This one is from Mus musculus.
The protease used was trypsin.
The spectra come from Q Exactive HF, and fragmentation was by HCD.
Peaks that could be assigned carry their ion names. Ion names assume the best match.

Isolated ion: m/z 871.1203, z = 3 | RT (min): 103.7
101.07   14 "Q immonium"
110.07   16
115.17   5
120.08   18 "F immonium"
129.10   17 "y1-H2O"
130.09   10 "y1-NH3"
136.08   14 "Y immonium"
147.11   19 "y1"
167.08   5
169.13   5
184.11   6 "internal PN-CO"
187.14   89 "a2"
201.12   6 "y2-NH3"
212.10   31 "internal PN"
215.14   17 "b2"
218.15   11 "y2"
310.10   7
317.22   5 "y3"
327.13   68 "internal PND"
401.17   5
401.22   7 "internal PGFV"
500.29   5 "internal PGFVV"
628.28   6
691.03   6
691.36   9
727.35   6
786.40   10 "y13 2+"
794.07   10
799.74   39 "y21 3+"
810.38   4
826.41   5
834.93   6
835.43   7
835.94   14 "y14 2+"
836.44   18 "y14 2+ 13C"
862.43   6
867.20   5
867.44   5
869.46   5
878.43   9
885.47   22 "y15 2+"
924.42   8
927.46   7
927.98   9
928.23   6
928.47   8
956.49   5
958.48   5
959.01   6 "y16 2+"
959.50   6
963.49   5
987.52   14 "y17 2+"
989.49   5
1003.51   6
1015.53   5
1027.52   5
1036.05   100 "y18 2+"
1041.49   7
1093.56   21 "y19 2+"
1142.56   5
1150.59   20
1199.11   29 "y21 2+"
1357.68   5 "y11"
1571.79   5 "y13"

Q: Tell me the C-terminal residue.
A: Lysine (K)

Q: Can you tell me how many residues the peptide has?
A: Number of residues: 23.

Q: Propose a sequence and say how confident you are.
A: TIPNDPGFVVTLSNRMNYFQVAK
ID confidence: 99%
Runners-up: none close